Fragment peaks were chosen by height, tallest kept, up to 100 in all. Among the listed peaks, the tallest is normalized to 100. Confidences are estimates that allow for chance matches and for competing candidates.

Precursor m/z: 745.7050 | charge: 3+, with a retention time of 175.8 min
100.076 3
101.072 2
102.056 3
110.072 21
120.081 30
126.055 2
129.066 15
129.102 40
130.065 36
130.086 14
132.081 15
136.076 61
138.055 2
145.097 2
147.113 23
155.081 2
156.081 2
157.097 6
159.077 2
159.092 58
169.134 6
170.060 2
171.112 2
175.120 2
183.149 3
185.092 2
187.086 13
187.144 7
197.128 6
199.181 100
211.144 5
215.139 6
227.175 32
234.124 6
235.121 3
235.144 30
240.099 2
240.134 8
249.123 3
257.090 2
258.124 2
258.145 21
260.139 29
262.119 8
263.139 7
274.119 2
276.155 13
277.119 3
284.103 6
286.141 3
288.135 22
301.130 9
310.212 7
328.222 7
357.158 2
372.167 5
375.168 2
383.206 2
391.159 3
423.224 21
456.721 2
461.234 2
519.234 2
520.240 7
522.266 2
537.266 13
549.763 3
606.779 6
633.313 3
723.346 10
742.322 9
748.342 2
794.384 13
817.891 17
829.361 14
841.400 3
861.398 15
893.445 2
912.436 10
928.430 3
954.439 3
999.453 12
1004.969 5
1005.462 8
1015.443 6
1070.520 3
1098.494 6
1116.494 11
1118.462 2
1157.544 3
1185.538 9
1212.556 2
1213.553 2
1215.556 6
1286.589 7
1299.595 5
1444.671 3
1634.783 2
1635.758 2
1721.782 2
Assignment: LITWSPVC[Carbamidomethyl]RNDVAWNFEK, 99%
Molecular formula: C102H151N27O28S | Calculated monoisotopic mass: 2234.0943 Da | Mass error: -0.5 ppm | Matched intensity: 61% | Backbone bonds with an ion: 11 of 17 | Observed mass: 2234.093 Da
Peak assignments:
- immonium E, 102.056
- immonium F, 120.081
- y1-H2O, 129.102
- y1-NH3, 130.086
- y1, 147.113
- int SP-CO, 157.097
- immonium W, 159.092
- int PV-CO, 169.134
- int VA, 171.112
- int SP, 185.092
- int IT-CO, 187.144
- int PV, 197.128
- a2, 199.181
- int IT, 215.139
- b2, 227.175
- int NF-CO, 234.124
- int FE-CO, 249.123
- int AW, 258.124
- y2-H2O, 258.145
- int TW-CO, 260.139
- int NF, 262.119
- int WS, 274.119
- y2, 276.155
- int FE, 277.119
- int DVA, 286.141
- int TW, 288.135
- int WN, 301.130
- b3-H2O, 310.212
- b3, 328.222
- int PVC[Carbamidomethyl], 357.158
- int AWN, 372.167
- int TWS, 375.168
- int NFE, 391.159
- y3, 423.224
- int AWNF, 519.234
- y4-NH3, 520.240
- y4, 537.266
- y5, 723.346
- y6, 794.384
- y13(2+), 817.891
- y14(2+), 861.398
- y7, 893.445
- y15(2+), 954.439
- y16(2+), 1004.969
- y16(2+) M+1, 1005.462
- y13, 1634.783

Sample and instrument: Source organism: Homo sapiens. Experimental condition: material: peripheral blood mononuclear cells; treatment: untreated control; extract: cytoplasmic proteins; method: LC-MS/MS, Q Exactive. Protease for the digest: trypsin. Acquired with HCD fragmentation.